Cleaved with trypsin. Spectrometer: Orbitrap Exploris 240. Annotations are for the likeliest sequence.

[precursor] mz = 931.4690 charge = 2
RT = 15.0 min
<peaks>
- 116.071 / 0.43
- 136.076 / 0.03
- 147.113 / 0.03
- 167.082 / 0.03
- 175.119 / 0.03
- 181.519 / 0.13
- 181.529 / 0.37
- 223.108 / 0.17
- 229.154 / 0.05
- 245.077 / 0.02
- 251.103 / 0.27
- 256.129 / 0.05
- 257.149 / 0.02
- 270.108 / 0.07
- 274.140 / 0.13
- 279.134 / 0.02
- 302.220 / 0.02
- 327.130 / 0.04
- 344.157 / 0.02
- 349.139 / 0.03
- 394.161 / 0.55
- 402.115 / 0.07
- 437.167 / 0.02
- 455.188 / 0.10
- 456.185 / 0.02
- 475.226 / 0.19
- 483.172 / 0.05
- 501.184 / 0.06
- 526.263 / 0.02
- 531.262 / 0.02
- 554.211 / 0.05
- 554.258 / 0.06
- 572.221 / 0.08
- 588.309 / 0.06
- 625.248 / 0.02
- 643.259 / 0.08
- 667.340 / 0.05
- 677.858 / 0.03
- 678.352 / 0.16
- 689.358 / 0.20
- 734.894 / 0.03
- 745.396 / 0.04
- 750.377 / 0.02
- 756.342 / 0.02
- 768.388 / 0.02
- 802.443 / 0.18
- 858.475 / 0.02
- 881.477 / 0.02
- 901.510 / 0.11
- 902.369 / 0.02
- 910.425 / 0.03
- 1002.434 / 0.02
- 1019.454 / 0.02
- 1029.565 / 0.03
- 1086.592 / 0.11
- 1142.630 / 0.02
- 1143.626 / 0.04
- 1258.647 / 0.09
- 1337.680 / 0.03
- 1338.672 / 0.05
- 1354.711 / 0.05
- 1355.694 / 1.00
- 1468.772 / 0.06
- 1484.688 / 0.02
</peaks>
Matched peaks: [(175.119, "y(1)"), (475.226, "y(4)"), (588.309, "y(5)"), (689.358, "y(6)"), (802.443, "y(7)"), (1086.592, "y(9)"), (1143.626, "y(10)"), (1258.647, "y(11)"), (1355.694, "y(12)"), (678.352, "y(12)++"), (1468.772, "y(13)"), (734.894, "y(13)++"), (251.103, "b(2)"), (394.161, "b(3)"), (1337.680, "y(12)-H2O"), (1338.672, "y(12)-NH3"), (223.108, "a(2)"), (229.154, "E(+14.02)L-CO internal"), (257.149, "E(+14.02)L internal"), (270.108, "PDG internal"), (136.076, "imm. Y")]
ID: SYE(+14.02)LPDGQRITIGNER, probability 90%
Calculated mass: 1860.9330 Da | Error: -5.1 ppm | Bond coverage: 11 of 15 | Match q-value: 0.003 | Measured neutral mass: 1860.923 Da